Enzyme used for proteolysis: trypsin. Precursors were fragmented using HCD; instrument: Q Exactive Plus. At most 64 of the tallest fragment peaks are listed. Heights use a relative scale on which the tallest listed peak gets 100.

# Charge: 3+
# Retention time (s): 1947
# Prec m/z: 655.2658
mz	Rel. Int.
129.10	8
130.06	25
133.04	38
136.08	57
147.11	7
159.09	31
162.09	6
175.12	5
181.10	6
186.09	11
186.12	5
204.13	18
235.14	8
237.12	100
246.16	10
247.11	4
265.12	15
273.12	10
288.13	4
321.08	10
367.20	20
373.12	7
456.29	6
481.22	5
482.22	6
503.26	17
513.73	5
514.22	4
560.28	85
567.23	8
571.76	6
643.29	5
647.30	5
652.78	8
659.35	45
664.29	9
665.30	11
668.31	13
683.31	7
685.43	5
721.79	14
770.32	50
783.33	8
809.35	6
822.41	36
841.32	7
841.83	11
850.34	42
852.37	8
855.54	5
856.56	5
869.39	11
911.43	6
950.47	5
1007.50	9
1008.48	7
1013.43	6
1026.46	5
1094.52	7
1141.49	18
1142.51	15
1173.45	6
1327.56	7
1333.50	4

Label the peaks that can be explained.
ion	m/z
y1-18	129.10
imm. C(cam)	133.04
imm. Y	136.08
y1	147.11
imm. W	159.09
y2-18	186.12
y2	204.13
a2	237.12
b2-18	247.11
b2	265.12
y3	367.20
C(+57.02)PD internal	373.12
y4	482.22
y8(2+)	513.73
y13(3+)	567.23
y10(2+)	664.29
y5	668.31
y11(2+)	721.79
y12(2+)	770.32
y6	783.33
y13-18(2+)	841.32
y13-17(2+)	841.83
y13(2+)	850.34
y7	911.43
y8	1026.46
y9	1141.49
y10	1327.56

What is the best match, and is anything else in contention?
TYC(+57.02)PDWDDKDWDYGK
ID confidence: confident